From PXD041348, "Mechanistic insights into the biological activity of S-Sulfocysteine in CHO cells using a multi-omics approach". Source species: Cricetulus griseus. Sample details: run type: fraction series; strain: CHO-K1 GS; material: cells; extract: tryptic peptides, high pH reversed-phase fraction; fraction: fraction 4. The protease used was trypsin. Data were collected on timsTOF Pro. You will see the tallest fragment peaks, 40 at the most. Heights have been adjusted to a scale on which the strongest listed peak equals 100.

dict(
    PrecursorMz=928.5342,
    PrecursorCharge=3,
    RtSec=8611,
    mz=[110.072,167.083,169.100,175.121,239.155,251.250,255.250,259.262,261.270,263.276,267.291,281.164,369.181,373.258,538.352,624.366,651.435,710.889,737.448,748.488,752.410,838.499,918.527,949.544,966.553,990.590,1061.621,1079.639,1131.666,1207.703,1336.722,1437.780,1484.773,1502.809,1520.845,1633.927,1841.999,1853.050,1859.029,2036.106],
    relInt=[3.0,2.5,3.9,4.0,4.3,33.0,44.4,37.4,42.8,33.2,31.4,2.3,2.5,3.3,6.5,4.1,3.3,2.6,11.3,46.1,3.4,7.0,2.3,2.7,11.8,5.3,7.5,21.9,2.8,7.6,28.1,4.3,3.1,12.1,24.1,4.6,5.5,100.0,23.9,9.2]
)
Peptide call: (tmtpro)-AFTITQLQETTLAANQPLSK(tmtpro) (confident)
Modified residues: a TMTpro tag on the N-terminus and a TMTpro tag on K20; Formula: C112[13C]14H209N27[15N]4O38; Calculated mass: 2782.5726 Da; Bond coverage: 13 of 19; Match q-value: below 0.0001; Order not shown by the fragments: A1-T3, T11-A13, N15-Q16, S19-K20
Peak labels: {"y2": 538.352, "y3": 651.435, "y4": 748.488, "y6": 990.590, "y7": 1061.621, "b3": 624.366, "b4": 737.448, "b5": 838.499, "b6": 966.553, "b7": 1079.639, "b8": 1207.703, "b9": 1336.722, "b10": 1437.780, "b16": 2036.106, "b6-NH3": 949.544, "b11-H2O": 1520.845, "b12-H2O": 1633.927}